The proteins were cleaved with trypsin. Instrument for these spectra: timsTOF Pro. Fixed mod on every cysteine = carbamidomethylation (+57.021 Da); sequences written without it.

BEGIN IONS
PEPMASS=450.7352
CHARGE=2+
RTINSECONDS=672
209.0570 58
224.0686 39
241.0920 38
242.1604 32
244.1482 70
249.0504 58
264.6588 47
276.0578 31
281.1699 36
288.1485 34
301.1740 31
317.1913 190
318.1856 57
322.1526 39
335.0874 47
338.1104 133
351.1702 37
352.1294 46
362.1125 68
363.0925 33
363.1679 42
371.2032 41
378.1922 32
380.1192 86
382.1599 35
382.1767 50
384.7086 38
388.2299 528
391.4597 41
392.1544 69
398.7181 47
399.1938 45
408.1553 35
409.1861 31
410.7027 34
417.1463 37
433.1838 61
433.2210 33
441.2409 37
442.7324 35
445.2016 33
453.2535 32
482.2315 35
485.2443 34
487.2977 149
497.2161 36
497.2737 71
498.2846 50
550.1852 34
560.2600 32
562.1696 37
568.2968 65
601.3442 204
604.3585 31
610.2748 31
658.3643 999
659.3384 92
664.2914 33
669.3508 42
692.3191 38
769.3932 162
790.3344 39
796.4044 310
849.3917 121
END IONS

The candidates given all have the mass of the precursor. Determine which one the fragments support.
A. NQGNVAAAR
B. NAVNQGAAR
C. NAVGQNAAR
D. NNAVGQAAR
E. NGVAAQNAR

Select A (NQGNVAAAR).

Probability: 99%
Peaks accounted for:
658.36,y7
388.23,y4
601.34,y6
317.19,y3
769.39,y8-NH3
487.30,y5
244.15,y5^2+
371.20,y4-NH3
301.17,y6^2+